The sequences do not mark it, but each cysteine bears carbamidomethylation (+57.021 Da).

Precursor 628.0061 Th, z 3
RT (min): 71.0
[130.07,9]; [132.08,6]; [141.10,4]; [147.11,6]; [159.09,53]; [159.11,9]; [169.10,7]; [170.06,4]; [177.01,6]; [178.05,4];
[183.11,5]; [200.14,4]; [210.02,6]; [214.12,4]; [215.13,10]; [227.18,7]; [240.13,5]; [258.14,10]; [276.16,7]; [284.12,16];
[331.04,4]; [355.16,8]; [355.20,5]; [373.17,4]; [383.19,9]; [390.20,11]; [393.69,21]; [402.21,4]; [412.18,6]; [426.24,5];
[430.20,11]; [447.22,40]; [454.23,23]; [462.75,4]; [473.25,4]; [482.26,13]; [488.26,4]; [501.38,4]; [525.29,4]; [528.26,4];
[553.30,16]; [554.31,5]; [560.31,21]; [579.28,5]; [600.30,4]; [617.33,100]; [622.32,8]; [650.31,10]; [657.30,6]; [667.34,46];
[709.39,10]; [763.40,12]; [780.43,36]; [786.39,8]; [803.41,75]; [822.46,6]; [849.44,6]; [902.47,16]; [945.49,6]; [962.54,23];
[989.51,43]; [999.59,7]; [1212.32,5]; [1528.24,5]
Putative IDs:
1) APADVVNLLSVWGLGNEK (prob. 99%)
PTMs: none; Formula: C85H136N22O26; Theoretical neutral mass: 1880.9996 Da; Precursor error: -1.7 ppm; Bond coverage: 16 of 17; Source protein: Uncharacterized protein (FUG_LOCUS289719, A0A2H3GEV5); Species: Gibberella zeae; Order not shown by the fragments: A1-P2
Peak identities: 147.11 [y1], 276.16 [y2], 390.20 [y3], 447.22 [y4], 560.31 [y5], 617.33 [y6], 803.41 [y7], 402.21 [y7^2], 902.47 [y8], 989.51 [y9], 169.10 [b2], 240.13 [b3], 355.16 [b4], 454.23 [b5], 553.30 [b6], 667.34 [b7], 780.43 [b8], 258.14 [y2-H2O], 373.17 [y3-NH3], 430.20 [y4-NH3], 600.30 [y6-NH3], 786.39 [y7-NH3], 393.69 [y7-NH3^2], 650.31 [b7-NH3], 763.40 [b8-NH3], 962.54 [b10-H2O], 141.10 [a2], 426.24 [a5], 214.12 [int(VN)], 227.18 [int(LL)], 284.12 [int(PAD)], 383.19 [int(PADV)], 482.26 [int(PADVV)], 159.09 [imm W]

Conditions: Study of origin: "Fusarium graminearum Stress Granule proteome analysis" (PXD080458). Organism of origin: Fusarium graminearum. Conditions of this sample: extract: stress granule-enriched fraction. Proteins were cut into peptides with trypsin. Spectra were acquired on Q Exactive.